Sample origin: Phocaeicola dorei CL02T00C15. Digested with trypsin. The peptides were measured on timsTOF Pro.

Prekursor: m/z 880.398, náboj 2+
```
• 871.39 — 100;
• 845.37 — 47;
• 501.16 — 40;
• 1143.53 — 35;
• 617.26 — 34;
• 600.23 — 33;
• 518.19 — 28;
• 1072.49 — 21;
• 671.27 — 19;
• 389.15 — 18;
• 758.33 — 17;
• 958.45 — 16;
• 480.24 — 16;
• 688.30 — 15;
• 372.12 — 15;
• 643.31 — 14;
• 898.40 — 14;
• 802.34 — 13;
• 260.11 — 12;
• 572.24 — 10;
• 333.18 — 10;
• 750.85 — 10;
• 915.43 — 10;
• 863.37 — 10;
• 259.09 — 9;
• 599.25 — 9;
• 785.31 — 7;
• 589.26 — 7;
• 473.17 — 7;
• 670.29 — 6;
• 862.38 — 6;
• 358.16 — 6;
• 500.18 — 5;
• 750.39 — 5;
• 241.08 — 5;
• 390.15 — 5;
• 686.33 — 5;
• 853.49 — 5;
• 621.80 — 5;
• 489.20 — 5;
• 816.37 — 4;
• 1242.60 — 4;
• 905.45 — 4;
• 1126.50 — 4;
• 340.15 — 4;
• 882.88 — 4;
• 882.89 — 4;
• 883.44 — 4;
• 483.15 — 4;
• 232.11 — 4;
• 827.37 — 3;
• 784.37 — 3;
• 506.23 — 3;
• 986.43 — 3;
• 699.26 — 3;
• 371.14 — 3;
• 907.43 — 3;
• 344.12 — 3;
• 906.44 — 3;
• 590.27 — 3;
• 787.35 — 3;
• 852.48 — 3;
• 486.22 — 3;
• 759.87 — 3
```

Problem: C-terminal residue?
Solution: K (lysine).

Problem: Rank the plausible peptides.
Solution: QMEEVANISDYFADK, 99%

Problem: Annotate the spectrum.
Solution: precursor-18^2+ at 871.39; y7 at 845.37; b4-17 at 501.16; y10 at 1143.53; b5 at 617.26; b5-17 at 600.23; b4 at 518.19; y9 at 1072.49; b6-17 at 671.27; b3 at 389.15; y6 at 758.33; y8 at 958.45; y4 at 480.24; b6 at 688.30; b3-17 at 372.12; y5 at 643.31; b8-17 at 898.40; b7 at 802.34; b2 at 260.11; y3 at 333.18; y13^2+ at 750.85; b8 at 915.43; internal EE at 259.09; b5-18 at 599.25; b7-17 at 785.31; internal EEV at 358.16; b4-18 at 500.18; internal EE-18 at 241.08; y12^2+ at 686.33; y11^2+ at 621.80; internal MEEV at 489.20; y14^2+ at 816.37; y11 at 1242.60; y10-17 at 1126.50; internal EEV-18 at 340.15; a2 at 232.11; b3-18 at 371.14